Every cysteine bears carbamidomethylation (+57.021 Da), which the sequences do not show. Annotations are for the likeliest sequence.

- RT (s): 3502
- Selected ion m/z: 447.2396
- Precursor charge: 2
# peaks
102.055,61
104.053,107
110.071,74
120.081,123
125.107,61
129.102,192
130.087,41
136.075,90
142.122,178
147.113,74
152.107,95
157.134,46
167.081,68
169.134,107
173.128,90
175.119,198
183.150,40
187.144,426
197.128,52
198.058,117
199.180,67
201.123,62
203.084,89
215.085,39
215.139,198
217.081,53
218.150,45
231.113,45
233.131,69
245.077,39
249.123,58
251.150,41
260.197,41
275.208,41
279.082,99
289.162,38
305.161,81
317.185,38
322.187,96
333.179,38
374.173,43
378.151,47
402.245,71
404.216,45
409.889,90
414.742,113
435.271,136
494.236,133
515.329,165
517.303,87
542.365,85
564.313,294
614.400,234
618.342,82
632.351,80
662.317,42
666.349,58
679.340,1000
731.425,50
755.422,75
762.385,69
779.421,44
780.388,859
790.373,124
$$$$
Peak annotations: 175.119 -> y1; 322.187 -> y2; 435.271 -> y3; 564.313 -> y4; 679.340 -> y5; 780.388 -> y6; 215.139 -> b2; 305.161 -> y2-NH3; 662.317 -> y5-NH3; 762.385 -> y6-H2O; 197.128 -> b2-H2O; 187.144 -> a2; 217.081 -> internal TD; 245.077 -> internal DE; 102.055 -> imm. E; 120.081 -> imm. F
Call: LTDEIFR, 0.99
Molecular formula: C40H64N10O13; Calculated monoisotopic mass: 892.4654 Da; Precursor mass error: -0.9 ppm; Explained intensity: 49%; Bond coverage: 6 of 6; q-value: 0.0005; Observed mass: 892.465 Da; Order not fixed by the main ion series: none
Likely also present: M(ox)MVILNR (2+), giving 279.082 -> b2; 289.162 -> y2; 378.151 -> b3; 402.245 -> y3; 515.329 -> y4; 614.400 -> y5

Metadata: The digestion used trypsin. Instrument: Orbitrap Exploris 480 (fragmentation by HCD).